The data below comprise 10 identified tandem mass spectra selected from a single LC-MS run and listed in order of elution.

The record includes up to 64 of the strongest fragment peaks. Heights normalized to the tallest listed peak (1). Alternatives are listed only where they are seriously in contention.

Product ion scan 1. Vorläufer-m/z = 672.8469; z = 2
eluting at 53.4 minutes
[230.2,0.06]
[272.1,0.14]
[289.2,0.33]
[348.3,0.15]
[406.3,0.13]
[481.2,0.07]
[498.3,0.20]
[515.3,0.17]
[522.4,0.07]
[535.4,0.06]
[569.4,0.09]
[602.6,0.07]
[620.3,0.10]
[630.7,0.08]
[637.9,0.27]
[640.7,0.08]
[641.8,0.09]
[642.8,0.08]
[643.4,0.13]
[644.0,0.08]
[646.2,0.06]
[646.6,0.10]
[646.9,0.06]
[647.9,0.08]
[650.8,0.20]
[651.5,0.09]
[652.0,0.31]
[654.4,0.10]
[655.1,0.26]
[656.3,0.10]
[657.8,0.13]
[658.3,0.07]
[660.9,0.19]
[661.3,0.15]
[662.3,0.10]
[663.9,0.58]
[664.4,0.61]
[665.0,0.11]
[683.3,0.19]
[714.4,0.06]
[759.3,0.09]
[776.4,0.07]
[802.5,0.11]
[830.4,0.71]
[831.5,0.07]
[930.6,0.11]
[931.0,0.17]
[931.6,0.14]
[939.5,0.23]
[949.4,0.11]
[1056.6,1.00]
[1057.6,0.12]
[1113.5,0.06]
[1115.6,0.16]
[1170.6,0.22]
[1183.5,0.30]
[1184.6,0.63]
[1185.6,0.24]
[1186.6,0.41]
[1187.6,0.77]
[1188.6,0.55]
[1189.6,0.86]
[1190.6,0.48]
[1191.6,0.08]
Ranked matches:
1) (tmtpro)-TYNFPENR | near certain
Peak assignments:
272.1 y2-NH3
289.2 y2
406.3 b1
498.3 y4-NH3
515.3 y4
569.4 b2
662.3 y5
663.9 parent-H2O 2+
683.3 b3
759.3 y6-NH3
776.4 y6
802.5 a4
830.4 b4
831.5 b4 isotope
939.5 y7
1056.6 b6
1057.6 b6 isotope
1170.6 b7

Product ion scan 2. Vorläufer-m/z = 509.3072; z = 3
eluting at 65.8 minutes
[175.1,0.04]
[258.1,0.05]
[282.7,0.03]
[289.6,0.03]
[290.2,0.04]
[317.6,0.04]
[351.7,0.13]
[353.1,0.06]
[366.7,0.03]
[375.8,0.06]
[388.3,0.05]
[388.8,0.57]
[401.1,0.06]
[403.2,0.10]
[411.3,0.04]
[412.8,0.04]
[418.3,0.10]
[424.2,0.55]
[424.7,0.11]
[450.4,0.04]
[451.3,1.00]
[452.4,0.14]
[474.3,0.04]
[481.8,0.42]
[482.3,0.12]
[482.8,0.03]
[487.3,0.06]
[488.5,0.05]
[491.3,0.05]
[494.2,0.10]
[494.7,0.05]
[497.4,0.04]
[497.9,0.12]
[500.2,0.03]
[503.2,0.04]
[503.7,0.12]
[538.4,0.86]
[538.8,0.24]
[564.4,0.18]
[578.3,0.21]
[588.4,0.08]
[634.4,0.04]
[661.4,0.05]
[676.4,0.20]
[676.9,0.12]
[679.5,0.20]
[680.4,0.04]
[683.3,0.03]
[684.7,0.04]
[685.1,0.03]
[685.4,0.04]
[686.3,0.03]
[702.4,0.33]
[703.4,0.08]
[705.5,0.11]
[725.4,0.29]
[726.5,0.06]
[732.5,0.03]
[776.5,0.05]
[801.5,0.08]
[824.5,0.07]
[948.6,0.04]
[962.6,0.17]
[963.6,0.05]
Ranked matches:
1) (tmtpro)-SELAAADLK(tmtpro) | near certain
Peak assignments:
375.8 y4 2+
388.8 b5 2+
411.3 y5 2+
424.2 b6 2+
451.3 y1
452.4 y1 isotope
481.8 b7 2+
538.4 b8 2+
564.4 y2
634.4 b3
679.5 y3
680.4 y3 isotope
705.5 b4
732.5 y4-H2O
776.5 b5
962.6 b7
963.6 b7 isotope

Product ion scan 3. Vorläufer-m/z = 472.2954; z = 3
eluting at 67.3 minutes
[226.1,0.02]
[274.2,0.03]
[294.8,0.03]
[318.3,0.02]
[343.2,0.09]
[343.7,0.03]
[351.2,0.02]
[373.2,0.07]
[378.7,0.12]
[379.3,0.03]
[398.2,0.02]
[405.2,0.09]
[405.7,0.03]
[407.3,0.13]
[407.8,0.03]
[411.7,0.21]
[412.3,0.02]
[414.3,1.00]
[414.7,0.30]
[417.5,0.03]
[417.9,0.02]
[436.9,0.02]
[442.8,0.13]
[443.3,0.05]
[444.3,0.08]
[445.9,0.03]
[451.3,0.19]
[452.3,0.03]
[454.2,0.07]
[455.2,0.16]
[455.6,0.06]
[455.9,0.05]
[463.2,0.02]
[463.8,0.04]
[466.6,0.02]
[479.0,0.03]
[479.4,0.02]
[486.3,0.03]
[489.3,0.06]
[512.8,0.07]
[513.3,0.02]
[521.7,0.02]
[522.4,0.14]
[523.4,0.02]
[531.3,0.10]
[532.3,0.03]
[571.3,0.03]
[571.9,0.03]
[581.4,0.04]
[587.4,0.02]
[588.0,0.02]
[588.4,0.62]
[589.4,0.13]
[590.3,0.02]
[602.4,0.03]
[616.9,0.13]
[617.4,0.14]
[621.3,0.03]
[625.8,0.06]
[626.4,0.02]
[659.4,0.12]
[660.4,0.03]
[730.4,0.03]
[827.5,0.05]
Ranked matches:
1) (tmtpro)-IAVPAGASAVVR | near certain
Peak assignments:
274.2 y2
373.2 y3
378.7 b5 2+
405.2 y9-H2O 2+
407.3 b6 2+
414.3 y9 2+
442.8 b7 2+
444.3 y4
463.8 y10 2+
486.3 b8 2+
489.3 b2
531.3 y5
532.3 y5 isotope
588.4 b3
589.4 b3 isotope
602.4 y6
659.4 y7
660.4 y7 isotope
730.4 y8
827.5 y9

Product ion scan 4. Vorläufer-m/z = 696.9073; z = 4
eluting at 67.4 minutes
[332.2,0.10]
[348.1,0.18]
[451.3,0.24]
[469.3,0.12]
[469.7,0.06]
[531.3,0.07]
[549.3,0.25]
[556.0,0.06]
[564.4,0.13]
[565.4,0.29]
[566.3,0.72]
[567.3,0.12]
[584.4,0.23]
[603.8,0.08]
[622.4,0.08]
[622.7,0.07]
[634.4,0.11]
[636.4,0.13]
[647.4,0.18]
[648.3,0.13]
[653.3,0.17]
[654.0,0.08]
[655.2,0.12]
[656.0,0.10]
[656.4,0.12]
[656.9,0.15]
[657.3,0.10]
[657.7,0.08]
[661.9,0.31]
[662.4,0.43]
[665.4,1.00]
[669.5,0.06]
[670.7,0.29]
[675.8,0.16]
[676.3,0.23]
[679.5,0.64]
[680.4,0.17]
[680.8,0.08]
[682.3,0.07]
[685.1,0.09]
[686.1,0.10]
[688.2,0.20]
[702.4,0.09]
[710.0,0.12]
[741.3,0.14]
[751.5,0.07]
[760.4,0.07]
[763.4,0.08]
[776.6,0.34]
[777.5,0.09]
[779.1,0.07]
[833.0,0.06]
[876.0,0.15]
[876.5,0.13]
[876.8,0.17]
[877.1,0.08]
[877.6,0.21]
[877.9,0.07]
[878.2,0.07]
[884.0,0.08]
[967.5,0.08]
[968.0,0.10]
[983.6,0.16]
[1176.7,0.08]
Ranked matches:
1) (tmtpro)-K(tmtpro)AEPGDVITYTVTVHNK(tmtpro) | near certain
Peak assignments:
451.3 y1
469.3 b3 2+
565.4 y2
603.8 b6 2+
702.4 y3
710.0 b8 2+
751.5 b9-H2O 2+
760.4 b9 2+
779.1 b16 3+
833.0 b10-H2O 2+
876.0 y13 2+
983.6 y6-H2O or b13-H2O 2+

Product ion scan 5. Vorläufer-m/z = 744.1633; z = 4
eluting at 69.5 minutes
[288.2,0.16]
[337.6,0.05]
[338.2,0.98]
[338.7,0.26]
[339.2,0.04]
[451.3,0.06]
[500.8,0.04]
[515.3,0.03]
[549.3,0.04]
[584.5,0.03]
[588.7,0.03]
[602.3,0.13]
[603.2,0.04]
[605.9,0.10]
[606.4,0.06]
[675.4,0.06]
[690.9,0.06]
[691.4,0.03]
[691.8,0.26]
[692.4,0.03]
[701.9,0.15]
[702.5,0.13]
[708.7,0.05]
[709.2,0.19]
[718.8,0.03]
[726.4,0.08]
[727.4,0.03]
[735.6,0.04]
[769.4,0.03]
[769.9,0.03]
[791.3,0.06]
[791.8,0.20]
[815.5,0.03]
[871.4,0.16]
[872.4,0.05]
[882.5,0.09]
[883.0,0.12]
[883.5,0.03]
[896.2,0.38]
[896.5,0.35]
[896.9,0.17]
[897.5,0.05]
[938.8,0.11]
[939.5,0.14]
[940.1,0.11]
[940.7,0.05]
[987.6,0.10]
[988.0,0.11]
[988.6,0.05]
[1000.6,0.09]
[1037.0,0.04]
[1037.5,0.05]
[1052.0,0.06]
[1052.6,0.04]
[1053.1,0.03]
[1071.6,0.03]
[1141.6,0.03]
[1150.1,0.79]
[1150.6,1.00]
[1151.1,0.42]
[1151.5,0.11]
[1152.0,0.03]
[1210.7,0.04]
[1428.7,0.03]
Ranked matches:
1) (tmtpro)-RVDPEVPLPEYAK(tmtpro)PGDAGADLR | very likely
Peak assignments:
288.2 y2
338.2 b3 2+
451.3 b5 2+
500.8 b6 2+
549.3 b7 2+
584.5 y6-H2O
602.3 y6
603.2 y6 isotope
605.9 b8 2+
675.4 b3
691.8 y17 3+
701.9 b13 3+
769.4 y12 2+
871.4 y9
872.4 y9 isotope
882.5 y14 2+
896.2 b20 3+
939.5 y15 2+
987.6 y16 2+
1000.6 b6
1037.0 y17 2+
1052.0 b13 2+
1150.1 y19 2+
1210.7 b8

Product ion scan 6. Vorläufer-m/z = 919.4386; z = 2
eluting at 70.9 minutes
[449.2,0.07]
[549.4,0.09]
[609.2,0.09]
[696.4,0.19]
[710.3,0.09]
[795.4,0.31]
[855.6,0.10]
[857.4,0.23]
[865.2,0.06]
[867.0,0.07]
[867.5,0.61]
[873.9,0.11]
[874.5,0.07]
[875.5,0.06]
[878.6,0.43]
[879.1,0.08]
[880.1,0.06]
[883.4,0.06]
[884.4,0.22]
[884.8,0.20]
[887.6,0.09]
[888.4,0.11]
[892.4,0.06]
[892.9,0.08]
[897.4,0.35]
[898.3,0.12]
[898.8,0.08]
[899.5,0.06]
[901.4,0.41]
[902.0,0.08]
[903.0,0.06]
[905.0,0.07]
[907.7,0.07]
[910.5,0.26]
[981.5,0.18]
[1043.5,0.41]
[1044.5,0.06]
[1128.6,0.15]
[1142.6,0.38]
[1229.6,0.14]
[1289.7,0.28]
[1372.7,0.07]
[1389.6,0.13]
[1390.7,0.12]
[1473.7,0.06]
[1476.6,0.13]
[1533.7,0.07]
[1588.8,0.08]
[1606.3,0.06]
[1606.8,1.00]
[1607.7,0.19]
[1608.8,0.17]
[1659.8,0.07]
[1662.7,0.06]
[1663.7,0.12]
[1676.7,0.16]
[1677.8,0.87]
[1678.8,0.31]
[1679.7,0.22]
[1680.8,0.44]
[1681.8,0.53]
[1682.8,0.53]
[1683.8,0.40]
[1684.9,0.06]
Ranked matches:
1) (tmtpro)-GSC(cam)TFGEVFTTDGR | near certain
Peak assignments:
449.2 b2
549.4 y5
609.2 b3
696.4 y6
710.3 b4
795.4 y7
857.4 b5
910.5 parent-H2O 2+
981.5 y9
1043.5 b7
1044.5 b7 isotope
1128.6 y10
1142.6 b8
1229.6 y11
1289.7 b9
1389.6 y12
1390.7 b10
1473.7 b11-H2O
1476.6 y13
1588.8 b12-H2O
1606.8 b12
1607.7 b12 isotope
1663.7 b13

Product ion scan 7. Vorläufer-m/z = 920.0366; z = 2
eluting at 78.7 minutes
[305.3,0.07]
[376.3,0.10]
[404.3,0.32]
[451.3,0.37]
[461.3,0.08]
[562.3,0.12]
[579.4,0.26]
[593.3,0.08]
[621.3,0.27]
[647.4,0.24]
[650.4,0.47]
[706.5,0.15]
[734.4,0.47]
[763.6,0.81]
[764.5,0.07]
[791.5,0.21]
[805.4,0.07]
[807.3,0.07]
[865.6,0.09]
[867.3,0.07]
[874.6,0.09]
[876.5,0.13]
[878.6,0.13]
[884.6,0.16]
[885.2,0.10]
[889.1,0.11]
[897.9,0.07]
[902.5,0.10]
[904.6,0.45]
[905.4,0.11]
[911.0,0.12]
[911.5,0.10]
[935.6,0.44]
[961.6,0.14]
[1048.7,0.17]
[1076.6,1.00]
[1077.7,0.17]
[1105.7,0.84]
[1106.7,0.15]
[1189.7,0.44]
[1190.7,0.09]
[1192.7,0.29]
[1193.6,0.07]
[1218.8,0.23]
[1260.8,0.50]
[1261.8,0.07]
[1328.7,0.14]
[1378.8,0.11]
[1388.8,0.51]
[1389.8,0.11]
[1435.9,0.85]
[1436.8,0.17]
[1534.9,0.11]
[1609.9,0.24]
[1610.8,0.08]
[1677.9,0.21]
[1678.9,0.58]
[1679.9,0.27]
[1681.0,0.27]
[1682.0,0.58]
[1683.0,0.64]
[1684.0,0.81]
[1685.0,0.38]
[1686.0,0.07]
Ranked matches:
1) (tmtpro)-VGC(cam)IGLGDIAQK(tmtpro) | near certain
Peak assignments:
376.3 a1
404.3 b1
451.3 y1
461.3 b2
562.3 y2-NH3
579.4 y2
593.3 a3
621.3 b3
650.4 y3
706.5 a4
734.4 b4
763.6 y4
764.5 y4 isotope
791.5 b5
878.6 y5
904.6 b6
905.4 b6 isotope
911.0 parent-H2O 2+
935.6 y6
961.6 b7
1048.7 y7
1076.6 b8
1077.7 b8 isotope
1105.7 y8
1106.7 y8 isotope
1189.7 b9
1190.7 b9 isotope
1218.8 y9
1260.8 b10
1261.8 b10 isotope
1378.8 y10
1388.8 b11
1389.8 b11 isotope
1435.9 y11
1436.8 y11 isotope

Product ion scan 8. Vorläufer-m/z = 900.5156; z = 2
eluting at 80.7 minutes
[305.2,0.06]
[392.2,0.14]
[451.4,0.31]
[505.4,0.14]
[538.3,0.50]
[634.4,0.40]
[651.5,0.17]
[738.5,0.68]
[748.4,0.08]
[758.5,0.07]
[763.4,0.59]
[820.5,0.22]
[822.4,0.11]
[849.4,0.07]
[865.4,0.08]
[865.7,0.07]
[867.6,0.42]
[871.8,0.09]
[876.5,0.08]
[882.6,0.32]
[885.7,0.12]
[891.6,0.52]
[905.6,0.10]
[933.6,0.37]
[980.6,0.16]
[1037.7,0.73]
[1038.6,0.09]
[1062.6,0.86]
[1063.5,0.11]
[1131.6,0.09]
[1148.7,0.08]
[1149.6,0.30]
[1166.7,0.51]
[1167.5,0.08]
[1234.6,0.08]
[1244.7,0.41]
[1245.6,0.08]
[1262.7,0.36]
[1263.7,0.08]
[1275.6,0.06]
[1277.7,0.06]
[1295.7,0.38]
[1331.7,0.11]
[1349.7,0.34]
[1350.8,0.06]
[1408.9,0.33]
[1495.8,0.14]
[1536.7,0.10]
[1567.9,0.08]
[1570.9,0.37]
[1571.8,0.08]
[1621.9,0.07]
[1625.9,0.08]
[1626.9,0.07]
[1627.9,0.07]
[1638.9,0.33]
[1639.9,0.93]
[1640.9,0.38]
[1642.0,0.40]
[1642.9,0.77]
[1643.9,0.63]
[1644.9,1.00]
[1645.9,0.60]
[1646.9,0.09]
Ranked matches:
1) (tmtpro)-SLEEGLESLSK(tmtpro) | near certain
Peak assignments:
392.2 b1
451.4 y1
505.4 b2
538.3 y2
634.4 b3
651.5 y3
738.5 y4
763.4 b4
820.5 b5
849.4 y5-H2O
867.6 y5
891.6 parent-H2O 2+
905.6 a6
933.6 b6
980.6 y6
1037.7 y7
1038.6 y7 isotope
1062.6 b7
1063.5 b7 isotope
1131.6 b8-H2O
1148.7 y8-H2O
1149.6 b8
1166.7 y8
1167.5 y8 isotope
1244.7 b9-H2O
1245.6 b9-H2O isotope
1262.7 b9
1263.7 b9 isotope
1277.7 y9-H2O
1295.7 y9
1331.7 b10-H2O
1349.7 b10
1350.8 b10 isotope
1408.9 y10

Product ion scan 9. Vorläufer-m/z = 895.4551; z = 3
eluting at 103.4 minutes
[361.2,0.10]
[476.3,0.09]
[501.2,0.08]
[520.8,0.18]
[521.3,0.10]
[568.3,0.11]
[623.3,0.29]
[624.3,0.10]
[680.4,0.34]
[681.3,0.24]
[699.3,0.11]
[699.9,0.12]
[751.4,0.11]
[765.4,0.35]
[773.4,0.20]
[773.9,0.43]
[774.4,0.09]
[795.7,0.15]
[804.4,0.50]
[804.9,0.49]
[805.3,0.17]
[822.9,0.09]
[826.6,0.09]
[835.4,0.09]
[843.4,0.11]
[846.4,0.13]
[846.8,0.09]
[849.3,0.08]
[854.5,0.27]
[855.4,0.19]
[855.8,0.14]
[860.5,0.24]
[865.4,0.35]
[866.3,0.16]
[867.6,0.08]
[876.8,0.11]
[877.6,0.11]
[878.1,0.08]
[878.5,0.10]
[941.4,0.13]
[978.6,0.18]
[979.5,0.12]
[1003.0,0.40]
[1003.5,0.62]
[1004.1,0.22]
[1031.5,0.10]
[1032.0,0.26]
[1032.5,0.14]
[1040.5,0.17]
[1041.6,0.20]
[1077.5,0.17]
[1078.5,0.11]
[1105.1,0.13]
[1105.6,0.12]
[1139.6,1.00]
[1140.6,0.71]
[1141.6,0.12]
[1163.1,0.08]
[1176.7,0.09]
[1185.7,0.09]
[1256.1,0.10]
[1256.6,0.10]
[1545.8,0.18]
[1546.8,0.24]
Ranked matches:
1) (tmtpro)-EMNFDVVPVSNAVLNAGFDWR | near certain
Peak assignments:
361.2 y2
476.3 y3
623.3 y4
624.3 y4 isotope
680.4 y5
751.4 y6
773.4 y14 2+
804.4 b12 2+
822.9 y15 2+
865.4 y7
866.3 y7 isotope
941.4 b5
978.6 y8
979.5 y8 isotope
1003.0 b16 2+
1003.5 y18 2+
1032.0 b17 2+
1040.5 b6
1077.5 y9
1078.5 y9 isotope
1105.1 b18 2+
1139.6 b7
1140.6 b7 isotope
1163.1 b19 2+
1256.1 b20 2+
1545.8 y14

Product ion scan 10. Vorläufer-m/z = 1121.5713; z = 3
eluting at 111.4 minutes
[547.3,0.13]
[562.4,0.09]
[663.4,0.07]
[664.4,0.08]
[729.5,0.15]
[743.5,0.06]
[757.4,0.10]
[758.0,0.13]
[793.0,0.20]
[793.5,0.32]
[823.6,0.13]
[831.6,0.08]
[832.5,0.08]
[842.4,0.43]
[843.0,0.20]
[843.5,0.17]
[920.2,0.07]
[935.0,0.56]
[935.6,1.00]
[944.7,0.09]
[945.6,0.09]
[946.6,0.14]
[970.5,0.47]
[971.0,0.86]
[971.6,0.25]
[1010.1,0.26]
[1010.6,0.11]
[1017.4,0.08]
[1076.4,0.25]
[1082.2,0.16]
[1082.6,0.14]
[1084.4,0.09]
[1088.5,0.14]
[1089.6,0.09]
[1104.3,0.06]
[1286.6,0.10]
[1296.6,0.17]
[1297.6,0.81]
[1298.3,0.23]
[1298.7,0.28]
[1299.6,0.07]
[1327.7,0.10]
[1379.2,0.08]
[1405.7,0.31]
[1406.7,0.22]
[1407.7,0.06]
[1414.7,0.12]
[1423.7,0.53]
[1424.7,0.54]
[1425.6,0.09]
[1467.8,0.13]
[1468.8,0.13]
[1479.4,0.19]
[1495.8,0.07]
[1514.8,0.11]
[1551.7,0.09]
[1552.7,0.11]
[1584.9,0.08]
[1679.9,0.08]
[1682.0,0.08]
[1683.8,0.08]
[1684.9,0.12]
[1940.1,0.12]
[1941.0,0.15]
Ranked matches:
1) (tmtpro)-EIPVVEAGLDWAVQGAPELSQVYAEASET | very likely
Peak assignments:
547.3 b2
664.4 b10 2+
743.5 b4
757.4 b11 2+
793.0 b12 2+
831.6 y16-H2O 2+
842.4 b5
935.0 b15 2+
971.0 b16 2+
1084.4 y10
1297.6 b22 2+
1327.7 b10
1379.2 b23 2+
1414.7 b24 2+
1423.7 y13
1424.7 y13 isotope
1495.8 b11-H2O
1514.8 b26 2+
1551.7 y15
1584.9 b12
1679.9 y16
1683.8 b13
1940.1 b16
1941.0 b16 isotope

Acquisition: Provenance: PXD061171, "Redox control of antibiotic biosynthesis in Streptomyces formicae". This one is from Streptomyces formicae. Peptides were generated by digestion with trypsin. Instrument: Orbitrap Eclipse (fragmentation by CID). Fragment m/z values are accurate only to about 0.5.